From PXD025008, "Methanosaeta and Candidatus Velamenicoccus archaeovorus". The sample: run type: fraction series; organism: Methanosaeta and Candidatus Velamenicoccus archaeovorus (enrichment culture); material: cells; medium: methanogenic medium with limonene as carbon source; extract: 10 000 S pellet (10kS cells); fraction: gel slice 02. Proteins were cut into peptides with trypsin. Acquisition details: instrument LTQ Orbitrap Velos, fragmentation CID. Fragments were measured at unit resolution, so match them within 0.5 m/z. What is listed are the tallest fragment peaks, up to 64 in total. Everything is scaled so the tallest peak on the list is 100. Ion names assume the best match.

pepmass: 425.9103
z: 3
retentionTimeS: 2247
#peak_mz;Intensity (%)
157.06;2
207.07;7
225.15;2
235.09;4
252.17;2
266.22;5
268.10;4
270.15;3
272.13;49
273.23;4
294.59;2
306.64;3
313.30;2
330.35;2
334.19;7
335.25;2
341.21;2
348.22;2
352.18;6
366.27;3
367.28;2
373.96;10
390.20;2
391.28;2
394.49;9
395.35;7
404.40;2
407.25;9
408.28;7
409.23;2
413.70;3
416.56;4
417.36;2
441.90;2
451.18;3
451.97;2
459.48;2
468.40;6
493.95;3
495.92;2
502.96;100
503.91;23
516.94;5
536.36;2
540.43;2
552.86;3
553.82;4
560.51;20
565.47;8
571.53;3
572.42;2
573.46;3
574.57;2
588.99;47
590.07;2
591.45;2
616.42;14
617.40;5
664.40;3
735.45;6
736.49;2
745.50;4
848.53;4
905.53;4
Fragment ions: 502.96 b10++, 272.13 y2, 588.99 y11++, 560.51 y10++, 373.96 y10+++, 468.40 y8++, 270.15 b3, 341.21 b4
Best candidate: VGLAQALVHDPR (99%)
Elemental formula: C56H94N18O16; Calculated mass: 1274.7095 Da; Explained intensity: 51%; Backbone bonds with an ion: 5 of 11; Precursor neutral mass: 1274.709 Da